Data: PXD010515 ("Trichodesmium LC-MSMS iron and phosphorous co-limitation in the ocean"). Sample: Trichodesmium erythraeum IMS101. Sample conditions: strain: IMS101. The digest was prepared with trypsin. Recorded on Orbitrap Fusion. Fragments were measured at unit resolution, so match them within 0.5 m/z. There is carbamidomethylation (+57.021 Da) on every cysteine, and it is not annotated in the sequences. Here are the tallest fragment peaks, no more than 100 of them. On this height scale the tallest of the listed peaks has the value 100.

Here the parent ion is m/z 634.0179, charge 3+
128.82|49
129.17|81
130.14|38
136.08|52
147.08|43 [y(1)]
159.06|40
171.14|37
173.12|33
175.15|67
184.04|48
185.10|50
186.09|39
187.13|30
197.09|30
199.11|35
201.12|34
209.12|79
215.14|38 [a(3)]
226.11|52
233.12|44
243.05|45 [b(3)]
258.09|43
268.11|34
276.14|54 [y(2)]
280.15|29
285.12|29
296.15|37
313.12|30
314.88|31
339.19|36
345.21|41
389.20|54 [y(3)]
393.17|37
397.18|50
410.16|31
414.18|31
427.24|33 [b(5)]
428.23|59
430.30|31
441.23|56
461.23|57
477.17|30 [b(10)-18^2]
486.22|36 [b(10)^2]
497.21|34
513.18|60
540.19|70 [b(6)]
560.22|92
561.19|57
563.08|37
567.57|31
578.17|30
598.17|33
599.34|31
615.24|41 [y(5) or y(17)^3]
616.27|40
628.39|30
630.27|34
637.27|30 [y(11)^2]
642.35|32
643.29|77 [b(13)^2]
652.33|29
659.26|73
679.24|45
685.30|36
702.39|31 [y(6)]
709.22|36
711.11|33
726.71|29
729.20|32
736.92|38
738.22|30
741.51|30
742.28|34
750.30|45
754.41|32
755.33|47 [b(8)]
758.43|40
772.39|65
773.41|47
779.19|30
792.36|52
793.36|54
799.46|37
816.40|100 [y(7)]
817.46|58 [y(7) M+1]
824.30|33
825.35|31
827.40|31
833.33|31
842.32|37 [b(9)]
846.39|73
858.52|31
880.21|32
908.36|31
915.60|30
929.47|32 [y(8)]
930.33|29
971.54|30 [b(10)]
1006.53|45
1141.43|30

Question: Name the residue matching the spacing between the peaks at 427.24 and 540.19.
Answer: Subtraction gives 112.95, which matches the residue mass of leucine or isoleucine (L/I) (113.08).

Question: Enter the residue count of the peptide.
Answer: Peptide length = 18 residues.

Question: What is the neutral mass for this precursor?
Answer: Applying (m/z − 1.00728) × 3 yields 1899.032 Da.

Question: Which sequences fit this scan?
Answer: GGKPSISQSEINSLLIEK [99%]

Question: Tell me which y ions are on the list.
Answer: y1, y2, y3, y6, y7, y8 and y11.